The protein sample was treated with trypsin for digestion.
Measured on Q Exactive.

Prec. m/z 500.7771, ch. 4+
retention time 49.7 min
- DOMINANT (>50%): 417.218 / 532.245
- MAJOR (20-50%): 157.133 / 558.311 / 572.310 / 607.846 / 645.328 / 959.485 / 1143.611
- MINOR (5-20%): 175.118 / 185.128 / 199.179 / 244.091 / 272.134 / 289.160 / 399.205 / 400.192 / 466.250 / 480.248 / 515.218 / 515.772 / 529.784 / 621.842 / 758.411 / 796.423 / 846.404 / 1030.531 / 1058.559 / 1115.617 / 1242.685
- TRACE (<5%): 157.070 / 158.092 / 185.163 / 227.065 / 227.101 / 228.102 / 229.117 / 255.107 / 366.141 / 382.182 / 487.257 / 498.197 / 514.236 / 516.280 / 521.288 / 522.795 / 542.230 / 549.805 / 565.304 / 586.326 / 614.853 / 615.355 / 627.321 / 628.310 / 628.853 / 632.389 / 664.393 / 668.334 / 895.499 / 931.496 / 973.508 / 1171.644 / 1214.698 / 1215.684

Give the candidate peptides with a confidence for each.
{"AIYKRPEDGIVLIDQNR": "very strong, 99%"}

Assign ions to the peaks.
532.245 [y4] | 417.218 [y3] | 157.133 [a2] | 645.328 [y5] | 1143.611 [b10] | 572.310 [b10^2] | 175.118 [y1] | 185.128 [b2] | 1030.531 [b9] | 400.192 [y3-NH3] | 621.842 [b11^2] | 289.160 [y2] | 515.772 [b9^2] | 758.411 [y6] | 272.134 [y2-NH3] | 1115.617 [a10] | 515.218 [y4-NH3] | 1242.685 [b11] | 244.091 [int(DQ)] | 399.205 [y3-H2O] | 973.508 [b8] | 158.092 [y1-NH3] | 615.355 [b5-NH3] | 487.257 [b8^2] | 514.236 [y4-H2O] | 229.117 [int(ID)] | 627.321 [y5-H2O] | 632.389 [b5] | 227.101 [int(PE)]

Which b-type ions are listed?
b2, b5, b8, b9, b10 and b11.

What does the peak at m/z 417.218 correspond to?
The peak at m/z 417.218 is y3: the last 3 residues (QNR), charge 1+.

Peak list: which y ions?
y1, y2, y3, y4, y5 and y6.

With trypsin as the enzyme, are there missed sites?
1 skipped, after K4.